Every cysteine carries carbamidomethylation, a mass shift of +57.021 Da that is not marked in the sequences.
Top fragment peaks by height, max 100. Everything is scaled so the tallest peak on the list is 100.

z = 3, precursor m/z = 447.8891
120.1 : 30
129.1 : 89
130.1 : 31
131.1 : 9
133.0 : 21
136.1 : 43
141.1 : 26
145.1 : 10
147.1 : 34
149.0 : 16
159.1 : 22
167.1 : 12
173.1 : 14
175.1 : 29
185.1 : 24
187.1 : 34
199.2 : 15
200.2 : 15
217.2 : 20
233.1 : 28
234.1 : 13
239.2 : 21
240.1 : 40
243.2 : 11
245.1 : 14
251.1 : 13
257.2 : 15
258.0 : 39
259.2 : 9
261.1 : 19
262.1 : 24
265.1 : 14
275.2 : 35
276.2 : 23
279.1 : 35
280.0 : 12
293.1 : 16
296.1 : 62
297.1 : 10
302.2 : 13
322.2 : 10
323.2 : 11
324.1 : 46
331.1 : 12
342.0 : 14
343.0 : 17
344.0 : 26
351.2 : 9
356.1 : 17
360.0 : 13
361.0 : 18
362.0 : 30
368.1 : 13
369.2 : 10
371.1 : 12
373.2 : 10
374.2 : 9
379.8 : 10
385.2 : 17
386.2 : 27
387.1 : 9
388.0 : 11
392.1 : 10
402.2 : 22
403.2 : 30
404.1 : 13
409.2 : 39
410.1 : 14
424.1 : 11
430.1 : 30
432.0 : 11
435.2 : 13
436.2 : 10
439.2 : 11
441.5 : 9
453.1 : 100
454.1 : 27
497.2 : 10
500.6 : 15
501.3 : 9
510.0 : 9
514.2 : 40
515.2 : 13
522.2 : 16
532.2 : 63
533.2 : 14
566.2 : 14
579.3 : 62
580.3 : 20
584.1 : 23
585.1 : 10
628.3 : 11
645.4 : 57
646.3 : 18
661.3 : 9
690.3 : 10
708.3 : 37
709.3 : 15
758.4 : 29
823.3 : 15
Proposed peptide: CYEMLLEQKK
Reliability: 0.99
Modifications: only the fixed ones
Formula: C58H96N14O18S2
Calculated mass: 1340.6468 Da
Bond coverage: 8 of 9
Neutral mass: 1340.645 Da
Ions assigned: 129.1 (y(1)-18), 133.0 (a(1)), 136.1 (imm. Y), 147.1 (y(1)), 257.2 (y(2)-18), 275.2 (y(2)), 296.1 (a(2)), 323.2 (y(5)^2), 324.1 (b(2)), 379.8 (y(6)^2), 385.2 (y(3)-18), 386.2 (y(3)-17), 387.1 (y(3)-17 iso1), 403.2 (y(3)), 435.2 (b(3)-18), 453.1 (b(3)), 454.1 (b(3) iso1), 510.0 (y(8)^2), 532.2 (y(4)), 533.2 (y(4) iso1), 566.2 (b(4)-18), 584.1 (b(4)), 585.1 (b(4) iso1), 645.4 (y(5)), 646.3 (y(5) iso1), 758.4 (y(6))

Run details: Taxonomy: Plasmodium berghei anka. Experimental condition: strain: ANKA. Expect fragment mass errors of up to 0.5 m/z.